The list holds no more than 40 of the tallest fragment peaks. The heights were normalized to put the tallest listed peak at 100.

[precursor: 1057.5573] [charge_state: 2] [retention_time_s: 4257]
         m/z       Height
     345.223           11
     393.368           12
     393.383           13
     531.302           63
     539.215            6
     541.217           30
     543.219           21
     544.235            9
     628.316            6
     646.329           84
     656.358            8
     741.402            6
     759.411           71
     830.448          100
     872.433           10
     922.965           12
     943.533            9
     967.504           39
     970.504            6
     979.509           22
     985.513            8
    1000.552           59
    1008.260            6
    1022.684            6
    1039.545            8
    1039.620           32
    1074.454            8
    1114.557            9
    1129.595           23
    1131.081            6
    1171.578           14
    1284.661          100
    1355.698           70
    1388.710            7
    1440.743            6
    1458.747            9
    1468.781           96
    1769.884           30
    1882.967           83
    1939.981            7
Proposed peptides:
1) (+43.01)-LITEGVDTLEGLALDWIGR [85%]
2) none of these [15%]
PTMs: carbamylation on the N-terminus; Molecular formula: C94H152N24O31; Precursor error: -2.6 ppm; Bonds covered: 14 of 18; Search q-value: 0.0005; Source protein: Pro-epidermal growth factor (Egf, P01132); Residues: 555-573; Species: Mus musculus; Measured neutral mass: 2113.100 Da; Order not fixed by the main ion series: T3-V6, D7-T8
Explained peaks: y7 830.448, b12 1284.661, b14 1468.781, y5 646.329, b17 1882.967, y6 759.411, b13 1355.698, y4 531.302, y9 1000.552, b9-H2O 967.504, b16 1769.884, y10 1129.595, y18++ 979.509, b11 1171.578, y17++ 922.965, y3 345.223, b8 872.433, y8 943.533, y13 1458.747, b10 1114.557, b9 985.513, b6 656.358, b18 1939.981, y18-H2O++ 970.504, y5-H2O 628.316, y13-H2O 1440.743, y6-H2O 741.402

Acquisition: Sample from Mus musculus. enzyme=trypsin. These are CID spectra acquired on LTQ Orbitrap.